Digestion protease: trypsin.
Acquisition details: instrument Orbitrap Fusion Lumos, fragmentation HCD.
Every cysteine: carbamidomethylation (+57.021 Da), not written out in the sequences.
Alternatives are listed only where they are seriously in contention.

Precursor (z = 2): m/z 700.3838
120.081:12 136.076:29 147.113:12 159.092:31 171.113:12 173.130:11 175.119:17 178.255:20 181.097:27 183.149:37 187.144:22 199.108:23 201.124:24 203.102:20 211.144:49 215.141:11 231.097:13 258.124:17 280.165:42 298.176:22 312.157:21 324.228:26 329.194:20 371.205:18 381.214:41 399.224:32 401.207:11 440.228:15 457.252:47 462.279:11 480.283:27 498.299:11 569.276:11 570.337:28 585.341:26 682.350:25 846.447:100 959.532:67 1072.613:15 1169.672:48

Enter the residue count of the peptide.
A total of 13 residues.

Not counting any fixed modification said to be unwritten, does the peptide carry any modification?
None to report.

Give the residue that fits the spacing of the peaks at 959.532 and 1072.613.
Subtraction gives 113.081, which matches the residue mass of leucine or isoleucine (L/I) (113.084).

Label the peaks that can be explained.
y1 +R (175.119), y3 +PG (329.194), y5 +GA (457.252), y6 +L (570.337), y8 +FE (846.447), y9 +L (959.532), y10 +L (1072.613), y11 +P (1169.672), y11 2+ (585.341), b2 +TE (231.097), y5-NH3 (440.228), y7-NH3 (682.350), a2 (203.102), int LG (171.113), int PL-CO (183.149), int PL (211.144), int PLL (324.228), immonium F (120.081)

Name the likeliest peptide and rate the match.
- TEPLLFELGAPGR (confidence 0.99)

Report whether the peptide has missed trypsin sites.
Missed cleavages: none.

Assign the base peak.
The signal at m/z 846.447 is annotated y8: the last 8 residues (FELGAPGR), charge 1+.